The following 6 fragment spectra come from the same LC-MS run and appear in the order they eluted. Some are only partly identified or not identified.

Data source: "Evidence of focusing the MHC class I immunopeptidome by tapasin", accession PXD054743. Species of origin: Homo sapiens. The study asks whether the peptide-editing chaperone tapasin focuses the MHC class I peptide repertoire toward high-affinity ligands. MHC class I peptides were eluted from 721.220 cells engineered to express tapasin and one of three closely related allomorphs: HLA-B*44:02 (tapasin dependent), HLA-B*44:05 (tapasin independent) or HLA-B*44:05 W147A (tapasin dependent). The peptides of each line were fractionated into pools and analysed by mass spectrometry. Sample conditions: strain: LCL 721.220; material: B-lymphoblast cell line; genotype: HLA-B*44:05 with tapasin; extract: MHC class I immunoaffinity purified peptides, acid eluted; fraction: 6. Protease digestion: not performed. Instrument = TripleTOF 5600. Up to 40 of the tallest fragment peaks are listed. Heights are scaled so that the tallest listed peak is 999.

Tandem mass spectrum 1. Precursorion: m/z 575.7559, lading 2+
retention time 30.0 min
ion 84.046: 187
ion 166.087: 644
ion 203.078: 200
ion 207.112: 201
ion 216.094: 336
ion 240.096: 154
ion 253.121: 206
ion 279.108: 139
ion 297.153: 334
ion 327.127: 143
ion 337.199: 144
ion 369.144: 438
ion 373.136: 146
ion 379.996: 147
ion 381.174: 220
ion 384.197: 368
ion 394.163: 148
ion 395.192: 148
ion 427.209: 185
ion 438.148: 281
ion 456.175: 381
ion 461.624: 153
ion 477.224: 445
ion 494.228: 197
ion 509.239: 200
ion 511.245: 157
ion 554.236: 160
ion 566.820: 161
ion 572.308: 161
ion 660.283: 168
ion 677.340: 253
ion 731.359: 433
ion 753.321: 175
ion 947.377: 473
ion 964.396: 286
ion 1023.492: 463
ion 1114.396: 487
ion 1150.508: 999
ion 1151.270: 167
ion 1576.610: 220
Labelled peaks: precursor = 1150.51, y1 = 166.09, b3-18 = 369.14, b4-18 = 456.18, y3 = 381.17, y2 = 253.12, y4 = 509.24
Possible sequences:
#1 EEQSPAQQSF	good
From protein: Zinc finger protein 236 (ZNF236, Q9UL36)
Residues the ladder does not order: E1-A6

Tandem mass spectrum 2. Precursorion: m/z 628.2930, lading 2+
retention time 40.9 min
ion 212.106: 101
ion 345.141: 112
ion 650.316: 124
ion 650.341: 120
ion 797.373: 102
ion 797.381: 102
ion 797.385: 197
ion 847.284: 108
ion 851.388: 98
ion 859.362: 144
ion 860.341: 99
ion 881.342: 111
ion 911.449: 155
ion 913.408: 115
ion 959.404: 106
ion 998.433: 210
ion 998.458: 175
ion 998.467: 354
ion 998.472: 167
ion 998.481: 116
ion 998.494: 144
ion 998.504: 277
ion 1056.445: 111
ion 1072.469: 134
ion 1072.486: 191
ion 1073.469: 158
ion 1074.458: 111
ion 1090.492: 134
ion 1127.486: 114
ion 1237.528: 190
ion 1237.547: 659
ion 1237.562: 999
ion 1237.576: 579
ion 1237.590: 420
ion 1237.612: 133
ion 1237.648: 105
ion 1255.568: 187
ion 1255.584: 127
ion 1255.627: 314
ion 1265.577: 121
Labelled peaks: y8 = 998.47, y6 = 797.39, b9-18 = 1072.49, precursor = 1255.57, b9-17 = 1073.47, y7 = 911.45, b7-18 = 859.36, b9 = 1090.49, y5 = 650.32, b3 = 345.14, b8-17 = 959.40, b7-17 = 860.34
Possible sequences:
#1 QESNFDRVNF	firm
From protein: Transmembrane emp24 domain-containing protein 5 (TMED5, Q9Y3A6)
Residues the ladder does not order: Q1-E2, D6-N9

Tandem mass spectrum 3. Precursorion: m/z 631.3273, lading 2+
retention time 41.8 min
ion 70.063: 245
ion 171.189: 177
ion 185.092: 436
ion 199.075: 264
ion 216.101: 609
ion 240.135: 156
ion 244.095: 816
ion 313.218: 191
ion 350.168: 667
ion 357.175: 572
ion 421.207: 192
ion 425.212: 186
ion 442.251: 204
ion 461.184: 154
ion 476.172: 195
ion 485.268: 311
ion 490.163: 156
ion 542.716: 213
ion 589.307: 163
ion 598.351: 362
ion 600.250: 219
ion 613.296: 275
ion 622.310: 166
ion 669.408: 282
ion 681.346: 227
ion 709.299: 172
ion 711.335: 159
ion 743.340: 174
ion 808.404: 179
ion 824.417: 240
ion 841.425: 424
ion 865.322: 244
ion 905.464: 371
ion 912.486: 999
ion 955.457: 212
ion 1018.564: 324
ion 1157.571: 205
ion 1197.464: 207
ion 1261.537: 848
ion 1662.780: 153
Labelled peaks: b8 = 912.49, b2 = 244.10, y3 = 350.17, a2 = 216.10, b3 = 357.18, PS internal = 185.09, b7 = 841.43, y8 = 905.46, y9 = 1018.56, INEK internal = 485.27, immonium P = 70.06, b7-17 = 824.42, y4 = 421.21, precursor-18(2+) = 622.31, b6-17 = 711.34
Possible sequences:
#1 NEINEKIAPSF	good
From protein: Carbamoyl-phosphate synthase [ammonia], mitochondrial (CPS1, P31327)
Residues the ladder does not order: N1-E2, N4-I7, P9-F11

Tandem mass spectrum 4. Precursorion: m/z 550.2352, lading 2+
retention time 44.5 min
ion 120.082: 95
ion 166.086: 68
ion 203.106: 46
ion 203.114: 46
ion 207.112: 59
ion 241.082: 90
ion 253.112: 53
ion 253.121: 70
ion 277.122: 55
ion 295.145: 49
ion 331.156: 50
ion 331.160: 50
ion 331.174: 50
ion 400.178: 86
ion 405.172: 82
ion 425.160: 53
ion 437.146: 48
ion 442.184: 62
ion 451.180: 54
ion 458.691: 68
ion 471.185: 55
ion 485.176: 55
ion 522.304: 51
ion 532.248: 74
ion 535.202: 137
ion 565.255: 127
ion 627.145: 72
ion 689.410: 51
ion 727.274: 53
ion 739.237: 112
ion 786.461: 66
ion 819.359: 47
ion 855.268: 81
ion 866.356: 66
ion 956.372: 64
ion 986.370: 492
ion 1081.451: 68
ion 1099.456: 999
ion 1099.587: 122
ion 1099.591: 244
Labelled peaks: precursor = 1099.46, b4 = 535.20, y5 = 565.26, immonium F = 120.08, b2-18 = 241.08, y2 = 253.12, y1 = 166.09, y4-17 = 451.18
Possible sequences:
#1 EEEFPSQSF	good
Residues the ladder does not order: E1-F4, P5-Q7

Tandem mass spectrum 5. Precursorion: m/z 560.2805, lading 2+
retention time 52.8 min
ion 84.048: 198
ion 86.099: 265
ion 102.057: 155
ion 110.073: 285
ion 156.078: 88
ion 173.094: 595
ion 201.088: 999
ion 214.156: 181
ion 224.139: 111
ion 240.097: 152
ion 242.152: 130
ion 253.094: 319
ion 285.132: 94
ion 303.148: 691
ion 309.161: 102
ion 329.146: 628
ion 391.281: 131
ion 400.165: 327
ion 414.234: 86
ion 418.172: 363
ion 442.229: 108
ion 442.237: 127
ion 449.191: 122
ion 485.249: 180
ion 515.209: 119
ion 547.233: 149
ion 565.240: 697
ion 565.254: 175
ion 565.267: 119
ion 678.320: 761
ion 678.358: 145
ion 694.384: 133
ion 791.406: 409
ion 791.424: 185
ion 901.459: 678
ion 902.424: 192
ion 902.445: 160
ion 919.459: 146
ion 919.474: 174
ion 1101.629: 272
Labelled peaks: b2 = 201.09, y5 = 678.32, y4 = 565.24, y2 = 303.15, y7-18 = 901.46, b3 = 329.15, a2 = 173.09, y6 = 791.41, y3 = 418.17, y3-18 = 400.17, DH internal = 253.09, immonium H = 110.07, immonium L/I = 86.10, QI-28 internal = 214.16, y7 = 919.47, y7-17 = 902.45, y4-18 = 547.23, QI internal = 242.15, b4 = 442.23, y2-18 = 285.13, a4 = 414.23
Possible sequences:
#1 AEQIIFDHF	firm
From protein: Proteasome activator complex subunit 4 (PSME4, Q14997)
Residues the ladder does not order: A1-E2, H8-F9

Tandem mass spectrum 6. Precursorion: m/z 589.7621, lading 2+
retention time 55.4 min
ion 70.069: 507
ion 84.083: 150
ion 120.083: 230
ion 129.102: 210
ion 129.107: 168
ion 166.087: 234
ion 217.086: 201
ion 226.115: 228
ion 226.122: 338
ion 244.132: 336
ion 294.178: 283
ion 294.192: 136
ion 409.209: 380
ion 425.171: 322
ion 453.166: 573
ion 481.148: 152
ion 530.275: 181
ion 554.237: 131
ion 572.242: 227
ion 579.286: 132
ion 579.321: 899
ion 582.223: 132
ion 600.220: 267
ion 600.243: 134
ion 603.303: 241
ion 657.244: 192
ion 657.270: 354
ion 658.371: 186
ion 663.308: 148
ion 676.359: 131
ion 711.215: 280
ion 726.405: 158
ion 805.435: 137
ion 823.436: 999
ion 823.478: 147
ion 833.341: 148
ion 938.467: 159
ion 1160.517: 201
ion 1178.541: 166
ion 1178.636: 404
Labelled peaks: b8-17(2+) = 425.17, y1 = 166.09, immonium F = 120.08, a2 = 217.09
Possible sequences:
#1 DEQDALGHFF	tentative